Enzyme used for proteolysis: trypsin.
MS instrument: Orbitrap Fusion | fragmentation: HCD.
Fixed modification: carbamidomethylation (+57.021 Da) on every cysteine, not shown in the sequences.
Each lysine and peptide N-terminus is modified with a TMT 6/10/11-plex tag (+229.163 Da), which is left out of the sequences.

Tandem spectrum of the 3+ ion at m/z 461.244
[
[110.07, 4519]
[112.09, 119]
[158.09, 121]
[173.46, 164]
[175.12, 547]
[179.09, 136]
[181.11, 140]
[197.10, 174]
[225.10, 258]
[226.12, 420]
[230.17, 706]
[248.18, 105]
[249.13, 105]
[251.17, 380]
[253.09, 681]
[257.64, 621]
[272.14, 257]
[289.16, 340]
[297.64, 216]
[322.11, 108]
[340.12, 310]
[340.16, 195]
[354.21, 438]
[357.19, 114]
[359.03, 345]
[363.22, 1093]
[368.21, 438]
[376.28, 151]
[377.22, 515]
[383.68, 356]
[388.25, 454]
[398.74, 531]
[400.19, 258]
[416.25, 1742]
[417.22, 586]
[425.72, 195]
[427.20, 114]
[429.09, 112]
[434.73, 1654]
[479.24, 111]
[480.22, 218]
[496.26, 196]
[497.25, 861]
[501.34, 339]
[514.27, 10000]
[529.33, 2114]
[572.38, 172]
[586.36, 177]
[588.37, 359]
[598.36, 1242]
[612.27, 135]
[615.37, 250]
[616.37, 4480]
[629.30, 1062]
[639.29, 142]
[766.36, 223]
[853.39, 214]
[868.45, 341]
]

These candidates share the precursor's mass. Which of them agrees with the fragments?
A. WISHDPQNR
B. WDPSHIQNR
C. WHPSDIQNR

Choice A, WISHDPQNR. Matched b and y ions by option: 16 for A, 4 for B and 4 for C.

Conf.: 0.99
Fragment ions:
m/z 175.12: y1+
m/z 289.16: y2+
m/z 417.22: y3+
m/z 514.27: y4+
m/z 257.64: y4++
m/z 629.30: y5+
m/z 766.36: y6+
m/z 383.68: y6++
m/z 853.39: y7+
m/z 427.20: y7++
m/z 416.25: b1+
m/z 529.33: b2+
m/z 616.37: b3+
m/z 377.22: b4++
m/z 868.45: b5+
m/z 434.73: b5++
m/z 158.09: y1-NH3+
m/z 272.14: y2-NH3+
m/z 400.19: y3-NH3+
m/z 496.26: y4-H2O+
m/z 497.25: y4-NH3+
m/z 249.13: y4-NH3++
m/z 612.27: y5-NH3+
m/z 598.36: b3-H2O+
m/z 368.21: b4-H2O++
m/z 425.72: b5-H2O++
m/z 388.25: a1+
m/z 501.34: a2+
m/z 588.37: a3+
m/z 197.10: SH-CO internal
m/z 225.10: SH internal
m/z 226.12: PQ internal
m/z 253.09: HD internal
m/z 322.11: SHD-H2O internal
m/z 340.12: SHD internal
m/z 340.16: PQN internal
m/z 110.07: Imm-H
m/z 112.09: Imm-R-NH3
m/z 230.17: cleaved tag